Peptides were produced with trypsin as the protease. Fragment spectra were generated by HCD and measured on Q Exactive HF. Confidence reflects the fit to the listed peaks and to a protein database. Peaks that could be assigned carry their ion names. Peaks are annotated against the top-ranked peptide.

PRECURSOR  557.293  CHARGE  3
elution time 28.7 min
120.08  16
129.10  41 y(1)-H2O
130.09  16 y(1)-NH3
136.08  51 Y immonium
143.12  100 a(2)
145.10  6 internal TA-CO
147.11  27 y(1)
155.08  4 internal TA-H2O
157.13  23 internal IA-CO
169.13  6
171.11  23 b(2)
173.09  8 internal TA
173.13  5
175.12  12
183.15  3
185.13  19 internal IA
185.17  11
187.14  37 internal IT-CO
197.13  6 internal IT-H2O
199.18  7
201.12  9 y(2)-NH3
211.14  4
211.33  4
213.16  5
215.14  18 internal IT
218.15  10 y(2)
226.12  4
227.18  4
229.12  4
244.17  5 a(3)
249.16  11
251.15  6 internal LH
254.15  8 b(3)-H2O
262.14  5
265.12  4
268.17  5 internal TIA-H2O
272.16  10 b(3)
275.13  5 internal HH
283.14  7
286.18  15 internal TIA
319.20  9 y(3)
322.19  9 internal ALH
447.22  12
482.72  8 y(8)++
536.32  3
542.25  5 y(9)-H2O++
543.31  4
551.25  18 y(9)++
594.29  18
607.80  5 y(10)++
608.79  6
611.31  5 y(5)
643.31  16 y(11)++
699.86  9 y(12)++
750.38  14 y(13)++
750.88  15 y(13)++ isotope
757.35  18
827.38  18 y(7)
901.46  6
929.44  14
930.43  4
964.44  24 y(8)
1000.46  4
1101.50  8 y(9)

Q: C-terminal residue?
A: It is lysine (K).

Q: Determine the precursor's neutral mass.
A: 1668.857 Da, which is the difference m/z − 1.00728 multiplied by 3.

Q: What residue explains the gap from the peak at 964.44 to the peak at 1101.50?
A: The distance between the peaks is 137.06, which fits the residue mass of histidine (H), 137.06.

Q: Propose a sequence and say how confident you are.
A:
1) GITIALHHSEYETAK (99%)

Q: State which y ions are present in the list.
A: y1, y2, y3, y5, y7, y8, y9, y10, y11, y12 and y13.

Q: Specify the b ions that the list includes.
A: b2 and b3.

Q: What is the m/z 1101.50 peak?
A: The annotation at m/z 1101.50 is y(9), which stands for the last 9 residues (HHSEYETAK), charge 1+.